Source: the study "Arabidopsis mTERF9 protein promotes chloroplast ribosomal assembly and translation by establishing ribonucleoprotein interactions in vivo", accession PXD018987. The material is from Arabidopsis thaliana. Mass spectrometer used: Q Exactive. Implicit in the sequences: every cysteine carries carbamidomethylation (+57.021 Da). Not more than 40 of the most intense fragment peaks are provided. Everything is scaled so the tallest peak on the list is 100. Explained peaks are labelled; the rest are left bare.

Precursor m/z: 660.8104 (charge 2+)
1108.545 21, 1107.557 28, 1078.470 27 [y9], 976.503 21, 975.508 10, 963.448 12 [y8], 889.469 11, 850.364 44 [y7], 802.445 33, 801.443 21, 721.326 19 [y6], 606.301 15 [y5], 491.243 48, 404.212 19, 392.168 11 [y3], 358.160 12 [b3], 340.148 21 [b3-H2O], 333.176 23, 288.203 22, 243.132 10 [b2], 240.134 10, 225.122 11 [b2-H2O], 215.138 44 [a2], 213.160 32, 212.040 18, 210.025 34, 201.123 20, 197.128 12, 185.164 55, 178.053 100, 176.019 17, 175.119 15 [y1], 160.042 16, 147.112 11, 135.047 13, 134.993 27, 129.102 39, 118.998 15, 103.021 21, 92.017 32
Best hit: EIDIEDTLGCR (high)
Theoretical neutral mass: 1319.6027 Da
Backbone bonds with an ion: 7 of 10
Taxon: Arabidopsis thaliana
Residues whose order the peaks leave open: E1-I2, T7-L8, G9-C10